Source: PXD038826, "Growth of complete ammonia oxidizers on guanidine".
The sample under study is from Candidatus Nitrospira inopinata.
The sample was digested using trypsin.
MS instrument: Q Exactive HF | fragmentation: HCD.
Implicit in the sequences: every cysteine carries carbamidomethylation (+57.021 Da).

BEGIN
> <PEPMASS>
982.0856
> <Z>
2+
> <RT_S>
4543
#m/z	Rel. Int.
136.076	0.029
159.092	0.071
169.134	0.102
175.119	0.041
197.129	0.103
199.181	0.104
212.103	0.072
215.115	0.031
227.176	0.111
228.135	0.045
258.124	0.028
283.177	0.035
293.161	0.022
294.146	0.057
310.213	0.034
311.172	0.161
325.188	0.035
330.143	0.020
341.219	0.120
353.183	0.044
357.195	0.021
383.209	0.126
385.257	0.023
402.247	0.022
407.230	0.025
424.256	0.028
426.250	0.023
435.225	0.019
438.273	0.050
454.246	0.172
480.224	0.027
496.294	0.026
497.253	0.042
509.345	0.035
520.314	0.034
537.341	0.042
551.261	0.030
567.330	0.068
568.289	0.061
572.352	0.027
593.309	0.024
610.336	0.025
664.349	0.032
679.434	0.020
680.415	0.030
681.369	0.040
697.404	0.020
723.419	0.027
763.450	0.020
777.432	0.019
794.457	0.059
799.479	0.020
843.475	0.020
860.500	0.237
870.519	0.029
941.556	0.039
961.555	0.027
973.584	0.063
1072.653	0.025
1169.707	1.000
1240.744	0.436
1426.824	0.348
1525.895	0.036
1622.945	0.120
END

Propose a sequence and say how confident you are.
LINPVWAPVLPVFTRLGA
Estimated confidence: 99%

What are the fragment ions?
763.450 (y7), 860.500 (y8), 973.584 (y9), 1072.653 (y10), 1169.707 (y11), 1240.744 (y12), 1426.824 (y13), 1525.895 (y14), 1622.945 (y15), 227.176 (b2), 341.219 (b3), 438.273 (b4), 537.341 (b5), 723.419 (b6), 794.457 (b7), 843.475 (y8-NH3), 520.314 (b5-NH3), 777.432 (b7-NH3), 199.181 (a2), 509.345 (a5), 169.134 (internal PV-CO), 197.129 (internal PV), 212.103 (internal NP), 228.135 (internal IN), 258.124 (internal WA), 310.213 (internal PVL), 311.172 (internal NPV), 325.188 (internal INP), 357.195 (internal VWA), 383.209 (internal PVW), 424.256 (internal INPV), 454.246 (internal PVWA), 497.253 (internal NPVW), 159.092 (imm(W))

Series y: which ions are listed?
y7, y8, y9, y10, y11, y12, y13, y14 and y15.